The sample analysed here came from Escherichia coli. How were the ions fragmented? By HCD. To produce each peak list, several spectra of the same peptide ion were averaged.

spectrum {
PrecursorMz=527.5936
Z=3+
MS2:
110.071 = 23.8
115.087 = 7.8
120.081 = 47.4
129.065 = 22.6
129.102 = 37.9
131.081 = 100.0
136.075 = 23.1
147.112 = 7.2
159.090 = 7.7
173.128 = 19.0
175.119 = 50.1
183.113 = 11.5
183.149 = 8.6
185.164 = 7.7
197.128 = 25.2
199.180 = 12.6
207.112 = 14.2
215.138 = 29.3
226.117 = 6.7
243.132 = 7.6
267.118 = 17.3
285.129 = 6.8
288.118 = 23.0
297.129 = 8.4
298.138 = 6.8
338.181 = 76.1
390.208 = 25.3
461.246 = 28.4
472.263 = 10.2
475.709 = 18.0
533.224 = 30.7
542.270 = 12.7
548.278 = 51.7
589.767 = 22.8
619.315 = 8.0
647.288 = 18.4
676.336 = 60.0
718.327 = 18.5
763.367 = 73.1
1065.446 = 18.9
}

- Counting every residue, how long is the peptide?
  It has 16 residues.

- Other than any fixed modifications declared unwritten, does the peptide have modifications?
  None.

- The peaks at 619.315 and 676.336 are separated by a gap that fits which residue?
  Gap: 57.021 | Match: glycine (G) | Residue mass: 57.021

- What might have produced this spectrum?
  GAISFDNLSGASASQR - very strong

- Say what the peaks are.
  immonium F 120.081, b2 129.065, y1 175.119, y3 390.208, y4 461.246, y5 548.278, y6 619.315, y7 676.336, y8 763.367

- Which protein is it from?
  Lipophilic envelope-spanning tunnel protein B (letB, P76272), residues 601 to 616.